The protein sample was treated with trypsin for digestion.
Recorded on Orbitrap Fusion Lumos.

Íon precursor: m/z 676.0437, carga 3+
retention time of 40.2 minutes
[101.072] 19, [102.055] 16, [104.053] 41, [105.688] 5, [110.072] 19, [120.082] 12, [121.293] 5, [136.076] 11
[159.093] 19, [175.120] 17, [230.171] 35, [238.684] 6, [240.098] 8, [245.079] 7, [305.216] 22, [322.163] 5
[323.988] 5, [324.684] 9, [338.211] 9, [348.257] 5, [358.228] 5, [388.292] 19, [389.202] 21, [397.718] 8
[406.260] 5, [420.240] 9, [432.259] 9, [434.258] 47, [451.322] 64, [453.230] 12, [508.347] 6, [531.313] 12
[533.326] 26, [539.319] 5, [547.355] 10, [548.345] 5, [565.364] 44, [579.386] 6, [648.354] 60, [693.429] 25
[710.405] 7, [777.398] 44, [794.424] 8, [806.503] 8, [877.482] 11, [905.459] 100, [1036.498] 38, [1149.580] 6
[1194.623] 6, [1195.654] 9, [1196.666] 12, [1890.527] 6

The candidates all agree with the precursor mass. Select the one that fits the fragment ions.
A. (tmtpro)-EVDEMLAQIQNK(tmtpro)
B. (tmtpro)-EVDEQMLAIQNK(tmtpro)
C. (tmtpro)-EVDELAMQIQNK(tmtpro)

B
Matched ions (b and y): 8 for A, 11 for B and 8 for C.

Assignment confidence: 0.99
Fragment assignments: 101.072 -> imm Q; 102.055 -> imm E; 104.053 -> imm M; 245.079 -> int DE; 305.216 -> whole tag; 406.260 -> a1; 434.258 -> b1; 451.322 -> y1; 533.326 -> b2; 547.355 -> y2-H2O; 548.345 -> y2-NH3; 565.364 -> y2; 648.354 -> b3; 693.429 -> y3; 777.398 -> b4; 806.503 -> y4; 905.459 -> b5; 1036.498 -> b6; 1149.580 -> b7